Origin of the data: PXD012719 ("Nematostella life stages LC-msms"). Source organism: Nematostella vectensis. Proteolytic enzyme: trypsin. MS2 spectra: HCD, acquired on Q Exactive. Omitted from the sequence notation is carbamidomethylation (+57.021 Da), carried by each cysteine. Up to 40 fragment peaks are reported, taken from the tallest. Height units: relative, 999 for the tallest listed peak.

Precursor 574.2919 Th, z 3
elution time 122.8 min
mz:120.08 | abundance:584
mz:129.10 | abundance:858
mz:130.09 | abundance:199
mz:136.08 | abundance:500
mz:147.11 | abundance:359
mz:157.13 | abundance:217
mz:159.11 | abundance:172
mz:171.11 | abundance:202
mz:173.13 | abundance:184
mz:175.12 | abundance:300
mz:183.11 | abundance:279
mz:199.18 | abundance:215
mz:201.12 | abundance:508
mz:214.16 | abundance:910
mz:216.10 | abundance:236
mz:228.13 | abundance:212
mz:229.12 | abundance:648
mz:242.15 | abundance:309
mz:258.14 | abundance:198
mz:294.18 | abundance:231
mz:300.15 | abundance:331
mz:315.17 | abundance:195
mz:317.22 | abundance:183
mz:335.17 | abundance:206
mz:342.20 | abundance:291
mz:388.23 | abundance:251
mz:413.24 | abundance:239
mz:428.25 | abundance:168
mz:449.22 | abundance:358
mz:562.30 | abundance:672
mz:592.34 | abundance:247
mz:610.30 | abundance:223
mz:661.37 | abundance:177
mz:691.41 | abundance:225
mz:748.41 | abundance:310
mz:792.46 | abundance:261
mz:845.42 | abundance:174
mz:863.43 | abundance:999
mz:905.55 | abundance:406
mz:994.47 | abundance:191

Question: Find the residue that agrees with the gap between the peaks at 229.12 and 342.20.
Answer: For a gap of 113.08, the match is leucine or isoleucine (L/I), with residue mass 113.08.

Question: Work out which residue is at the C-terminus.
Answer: K, lysine.

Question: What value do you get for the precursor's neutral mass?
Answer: Subtract 1.00728 from the m/z and multiply the result by 3: 1719.854 Da.

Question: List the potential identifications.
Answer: LDLAVNTMDSVLNGMK
Posterior probability: 99%
Not ruled out: n/a

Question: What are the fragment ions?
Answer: y1-H2O 129.10 | y1-NH3 130.09 | y1 147.11 | a2 201.12 | b2 229.12 | internal DLA 300.15 | internal VNT 315.17 | y3 335.17 | b3 342.20 | b4 413.24 | y4 449.22 | y5 562.30 | y6 661.37 | y7 748.41 | y8-H2O 845.42 | y8 863.43 | y9 994.47

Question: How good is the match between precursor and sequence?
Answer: Theoretical m/z = 574.2918, thus error = +0.2 ppm.